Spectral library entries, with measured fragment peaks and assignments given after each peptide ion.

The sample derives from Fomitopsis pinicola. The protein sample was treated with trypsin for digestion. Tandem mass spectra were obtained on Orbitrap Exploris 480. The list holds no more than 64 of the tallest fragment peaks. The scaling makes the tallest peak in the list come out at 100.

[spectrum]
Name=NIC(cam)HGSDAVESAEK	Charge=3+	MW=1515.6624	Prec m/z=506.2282
# Peak m/z, Rel. Int., Ion
129.10, 66, y(1)-H2O
130.09, 29, y(1)-NH3
136.93, 17, 
143.14, 14, 
147.11, 58, y(1)
149.05, 28, 
159.11, 17, 
166.40, 15, 
167.06, 35, 
168.05, 19, 
172.95, 21, 
183.11, 22, 
185.94, 28, 
189.00, 17, 
200.14, 100, a(2)
226.53, 87, 
226.57, 94, 
253.08, 14, 
258.15, 35, y(2)-H2O
276.15, 32, y(2)
281.68, 21, 
298.10, 28, 
299.06, 33, 
300.06, 49, 
301.06, 58, 
303.06, 18, 
321.87, 31, 
321.93, 52, 
339.87, 75, 
339.94, 55, 
344.01, 16, 
347.20, 19, y(3)
362.03, 20, 
390.22, 18, 
400.98, 20, 
401.99, 44, 
417.04, 19, 
418.04, 49, 
419.00, 26, 
420.00, 55, 
420.99, 31, 
434.22, 44, y(4)
487.87, 21, 
545.25, 37, y(5)-H2O
563.27, 83, y(5)
565.27, 27, y(11) 2+
626.36, 30, 
662.34, 25, y(6)
733.38, 27, y(7)
784.31, 25, b(7)
826.44, 21, 
855.33, 49, b(8)
992.47, 38, y(10)
1134.30, 17, 
Confidence in the match: near certain

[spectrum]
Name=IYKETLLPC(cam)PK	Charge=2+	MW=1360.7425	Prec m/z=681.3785
# Peak m/z, Rel. Int., Ion
120.08, 13, 
128.62, 7, 
129.10, 39, y(1)-H2O
136.08, 45, imm. Y
150.33, 6, 
179.42, 7, 
207.11, 52, 
226.55, 100, 
235.11, 27, 
244.17, 17, y(2)
249.16, 20, a(2)
258.09, 8, 
274.78, 8, 
338.18, 8, 
501.25, 26, y(4)
508.29, 8, 
532.55, 6, 
546.30, 10, 
636.35, 14, 
659.38, 21, 
764.41, 16, 
772.46, 9, 
828.47, 11, y(7)
927.46, 20, 
928.48, 13, 
957.51, 15, y(8)
998.50, 26, 
999.52, 11, 
1085.59, 13, 
1127.56, 20, 
1128.54, 9, 
Confidence in the match: near certain

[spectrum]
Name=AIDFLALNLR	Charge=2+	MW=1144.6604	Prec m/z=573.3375
# Peak m/z, Rel. Int., Ion
120.08, 49, imm. F
129.10, 23, 
153.90, 18, 
157.13, 93, a(2)
175.12, 20, y(1)
185.13, 37, b(2)
226.53, 100, 
226.57, 99, 
300.16, 32, b(3)
586.37, 58, y(5)
699.45, 36, y(6)
846.53, 32, y(7)
961.55, 62, y(8)
Confidence in the match: near certain

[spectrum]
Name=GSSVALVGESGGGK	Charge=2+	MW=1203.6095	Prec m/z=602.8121
# Peak m/z, Rel. Int., Ion
129.10, 33, y(1)-H2O
145.06, 13, b(2)
147.11, 18, y(1)
159.11, 26, 
175.12, 17, 
196.07, 24, 
214.08, 45, b(3)-H2O
226.53, 43, 
226.56, 84, 
228.13, 12, 
258.14, 17, SVA internal
261.16, 16, y(3)
285.16, 19, 
289.86, 13, 
313.15, 20, b(4)-H2O
318.18, 25, y(4)
342.95, 12, 
402.20, 13, b(5)
405.21, 30, y(5)
488.98, 18, 
534.25, 15, y(6)
591.27, 100, y(7)
690.21, 13, 
690.34, 72, y(8)
803.43, 55, y(9)
874.46, 76, y(10)
Confidence in the match: near certain